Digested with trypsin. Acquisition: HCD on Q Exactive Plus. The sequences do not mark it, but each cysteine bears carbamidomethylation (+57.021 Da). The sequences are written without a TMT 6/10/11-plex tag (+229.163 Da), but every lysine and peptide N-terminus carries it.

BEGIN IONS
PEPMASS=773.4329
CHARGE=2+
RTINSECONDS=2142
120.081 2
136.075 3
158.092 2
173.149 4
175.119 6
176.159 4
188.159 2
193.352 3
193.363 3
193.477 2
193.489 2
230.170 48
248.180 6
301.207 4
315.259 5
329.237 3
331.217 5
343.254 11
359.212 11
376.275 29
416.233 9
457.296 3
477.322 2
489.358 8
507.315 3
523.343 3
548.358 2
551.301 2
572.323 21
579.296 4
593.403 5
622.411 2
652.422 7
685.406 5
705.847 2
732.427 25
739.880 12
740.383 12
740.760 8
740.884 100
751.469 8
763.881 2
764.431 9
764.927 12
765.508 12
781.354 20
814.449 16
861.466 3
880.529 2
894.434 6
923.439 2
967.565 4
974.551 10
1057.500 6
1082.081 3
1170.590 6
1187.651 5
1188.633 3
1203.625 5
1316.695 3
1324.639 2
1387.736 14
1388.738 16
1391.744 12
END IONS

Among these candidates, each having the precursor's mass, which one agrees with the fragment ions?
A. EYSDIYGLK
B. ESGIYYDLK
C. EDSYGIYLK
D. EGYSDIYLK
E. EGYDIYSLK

Candidate D: EGYSDIYLK. Matching b and y ions: 6 for A, 6 for B, 10 for C, 14 for D and 9 for E.

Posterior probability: 0.99
Ion assignments:
Imm-Y: 136.075
cleaved tag: 230.170
a1: 331.217
b1: 359.212
y1: 376.275
b2: 416.233
y2: 489.358
a3: 551.301
b3: 579.296
y3: 652.422
precursor-H2O++: 764.431
precursor-H2O++ isotope: 764.927
y4: 765.508
b5: 781.354
y5: 880.529
b6: 894.434
y6: 967.565
b7: 1057.500
b8: 1170.590
y8: 1187.651